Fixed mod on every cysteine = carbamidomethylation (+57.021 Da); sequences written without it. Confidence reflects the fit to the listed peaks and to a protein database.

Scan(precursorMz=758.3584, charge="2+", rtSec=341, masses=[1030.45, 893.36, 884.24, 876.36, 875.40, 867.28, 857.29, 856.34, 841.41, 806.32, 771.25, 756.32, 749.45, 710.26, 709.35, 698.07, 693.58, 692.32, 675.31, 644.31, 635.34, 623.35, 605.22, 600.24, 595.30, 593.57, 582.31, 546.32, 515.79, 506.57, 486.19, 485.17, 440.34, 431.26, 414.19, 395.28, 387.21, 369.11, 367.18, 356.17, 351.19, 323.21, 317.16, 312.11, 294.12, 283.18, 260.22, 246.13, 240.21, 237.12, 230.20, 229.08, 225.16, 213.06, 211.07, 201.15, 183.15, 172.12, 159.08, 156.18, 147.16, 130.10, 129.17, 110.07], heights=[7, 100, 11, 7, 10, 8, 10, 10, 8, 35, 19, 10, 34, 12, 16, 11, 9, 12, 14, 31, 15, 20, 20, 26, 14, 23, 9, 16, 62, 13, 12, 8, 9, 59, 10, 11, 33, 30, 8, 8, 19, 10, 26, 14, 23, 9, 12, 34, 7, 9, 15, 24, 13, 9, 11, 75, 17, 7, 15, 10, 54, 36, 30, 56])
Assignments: 110.07 -> imm. H | 129.17 -> y(1)-H2O | 130.10 -> y(1)-NH3 | 147.16 -> y(1) | 201.15 -> a(2) | 211.07 -> b(2)-H2O | 229.08 -> b(2) | 260.22 -> y(2) | 312.11 -> b(3)-H2O | 317.16 -> y(3) | 369.11 -> b(4)-H2O | 387.21 -> b(4) | 414.19 -> y(4)-NH3 | 431.26 -> y(4) | 486.19 -> b(5) | 515.79 -> y(9) 2+ | 546.32 -> y(5) | 595.30 -> a(6) | 600.24 -> b(11) 2+ | 605.22 -> b(6)-H2O | 623.35 -> b(6) | 644.31 -> y(12) 2+ | 675.31 -> y(6) | 692.32 -> b(7)-H2O | 749.45 -> precursor-H2O 2+ | 806.32 -> y(7) | 841.41 -> b(8) | 875.40 -> y(8)-H2O | 893.36 -> y(8) | 1030.45 -> y(9)
Peptide: EVTGVHSMEDNGIK
Assignment confidence: confident, 99%
Modifications: none | Chemical formula: C62H102N18O24S | Precursor mass error: -0.8 ppm | Share of listed intensity explained: 68% | Cleavages seen: 11 of 13 | Measured neutral mass: 1514.702 Da | Order taken from the database: E1-V2, T3-G4

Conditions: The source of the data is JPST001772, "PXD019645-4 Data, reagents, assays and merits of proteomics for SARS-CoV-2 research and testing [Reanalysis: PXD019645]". Proteolysis was carried out with trypsin. The instrument was Orbitrap Fusion Lumos. Low-resolution MS/MS; allow 0.5 m/z on fragment masses.